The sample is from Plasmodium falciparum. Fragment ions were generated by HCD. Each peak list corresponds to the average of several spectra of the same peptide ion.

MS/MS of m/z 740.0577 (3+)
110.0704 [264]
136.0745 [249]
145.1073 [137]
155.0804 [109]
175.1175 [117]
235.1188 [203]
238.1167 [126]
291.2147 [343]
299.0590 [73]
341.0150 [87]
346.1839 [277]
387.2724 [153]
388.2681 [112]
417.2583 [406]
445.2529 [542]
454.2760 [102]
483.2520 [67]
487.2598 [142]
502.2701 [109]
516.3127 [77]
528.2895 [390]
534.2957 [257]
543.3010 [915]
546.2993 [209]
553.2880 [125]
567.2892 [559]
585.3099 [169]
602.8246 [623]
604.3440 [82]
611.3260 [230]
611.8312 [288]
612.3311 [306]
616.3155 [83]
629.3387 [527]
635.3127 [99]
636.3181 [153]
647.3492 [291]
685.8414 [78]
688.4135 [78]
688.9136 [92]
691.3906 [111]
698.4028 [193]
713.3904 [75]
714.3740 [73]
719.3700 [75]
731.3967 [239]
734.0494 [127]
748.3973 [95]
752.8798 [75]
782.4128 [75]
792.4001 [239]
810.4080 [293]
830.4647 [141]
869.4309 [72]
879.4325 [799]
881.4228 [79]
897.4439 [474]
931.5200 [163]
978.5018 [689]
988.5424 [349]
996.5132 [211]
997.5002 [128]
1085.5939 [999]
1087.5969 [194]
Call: (+144.10)-GSGVTTYSVHPGTVQSELVR
Reliability: high, 99%
Close rivals: nothing close
Elemental formula: C93[13C]3H156N27[15N]O32 | Matched intensity: 80% | Order not fixed by the main ion series: G1-G3, Q15-S16, L18-V19
Assignments:
110.0704 [264] Imm-H
136.0745 [249] Imm-Y
145.1073 [137] intact tag
155.0804 [109] internal-PG
175.1175 [117] y1
235.1188 [203] internal-HP
238.1167 [126] ?
291.2147 [343] ?
299.0590 [73] ?
341.0150 [87] ?
346.1839 [277] b3
387.2724 [153] y3
388.2681 [112] ?
417.2583 [406] a4
445.2529 [542] b4
454.2760 [102] ?
483.2520 [67] internal-PGTVQ
487.2598 [142] ?
502.2701 [109] ?
516.3127 [77] y4
528.2895 [390] b5-H2O
534.2957 [257] y10-H2O++
543.3010 [915] y10++
546.2993 [209] b5
553.2880 [125] ?
567.2892 [559] b10++
585.3099 [169] ?
602.8246 [623] y11-H2O++
604.3440 [82] ?
611.3260 [230] ?
611.8312 [288] y11++
612.3311 [306] y11++ M+1
616.3155 [83] ?
629.3387 [527] b6-H2O
635.3127 [99] ?
636.3181 [153] ?
647.3492 [291] b6
685.8414 [78] b13-H2O++
688.4135 [78] ?
688.9136 [92] ?
691.3906 [111] ?
698.4028 [193] ?
713.3904 [75] y6-H2O
714.3740 [73] y6-NH3
719.3700 [75] ?
731.3967 [239] y6
734.0494 [127] p-H2O+++
748.3973 [95] ?
752.8798 [75] ?
782.4128 [75] a7
792.4001 [239] b7-H2O
810.4080 [293] b7
830.4647 [141] y7
869.4309 [72] ?
879.4325 [799] b8-H2O
881.4228 [79] ?
897.4439 [474] b8
931.5200 [163] y8
978.5018 [689] b9-H2O
988.5424 [349] y9
996.5132 [211] b9
997.5002 [128] b9 M+1
1085.5939 [999] y10
1087.5969 [194] ?